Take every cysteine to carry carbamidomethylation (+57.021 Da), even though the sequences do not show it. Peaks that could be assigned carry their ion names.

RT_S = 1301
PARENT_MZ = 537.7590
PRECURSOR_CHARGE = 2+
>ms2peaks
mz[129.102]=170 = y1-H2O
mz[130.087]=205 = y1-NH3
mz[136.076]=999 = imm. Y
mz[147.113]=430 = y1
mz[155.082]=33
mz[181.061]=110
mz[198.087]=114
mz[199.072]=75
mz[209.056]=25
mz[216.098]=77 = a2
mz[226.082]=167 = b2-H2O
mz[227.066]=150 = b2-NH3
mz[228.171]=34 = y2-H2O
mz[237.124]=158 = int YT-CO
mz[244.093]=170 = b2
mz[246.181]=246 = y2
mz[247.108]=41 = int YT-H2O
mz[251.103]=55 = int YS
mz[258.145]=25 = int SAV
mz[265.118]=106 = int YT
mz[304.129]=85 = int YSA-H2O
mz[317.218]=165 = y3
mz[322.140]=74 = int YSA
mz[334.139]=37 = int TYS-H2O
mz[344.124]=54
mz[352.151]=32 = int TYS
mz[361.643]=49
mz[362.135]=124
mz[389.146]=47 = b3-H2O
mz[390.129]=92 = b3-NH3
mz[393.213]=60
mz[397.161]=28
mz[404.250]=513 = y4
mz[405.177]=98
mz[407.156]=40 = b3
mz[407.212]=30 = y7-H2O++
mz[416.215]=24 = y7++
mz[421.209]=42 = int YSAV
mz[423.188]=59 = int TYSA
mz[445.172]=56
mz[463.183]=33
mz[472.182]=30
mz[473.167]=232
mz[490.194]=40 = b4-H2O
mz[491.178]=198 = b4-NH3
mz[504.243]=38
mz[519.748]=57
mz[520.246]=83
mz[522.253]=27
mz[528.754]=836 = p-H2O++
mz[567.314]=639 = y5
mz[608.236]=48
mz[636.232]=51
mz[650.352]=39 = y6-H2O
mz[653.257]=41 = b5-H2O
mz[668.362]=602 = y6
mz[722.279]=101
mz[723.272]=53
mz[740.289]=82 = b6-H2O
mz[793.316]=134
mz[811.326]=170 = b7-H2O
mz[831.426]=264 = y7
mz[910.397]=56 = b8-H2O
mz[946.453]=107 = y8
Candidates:
1. QDYTYSAVK (high, 99%)
Modified residues: none
Chemical formula: C48H71N11O17
Precursor mass error: +0.5 ppm
Bond coverage: 8 of 8
Measured neutral mass: 1073.503 Da
Order not fixed by the main ion series: none

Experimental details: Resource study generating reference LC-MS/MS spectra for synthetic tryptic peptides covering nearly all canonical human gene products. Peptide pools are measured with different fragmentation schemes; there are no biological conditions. Sample conditions: run type: standard. Peptide fragmentation: HCD. Material: synthetic peptides.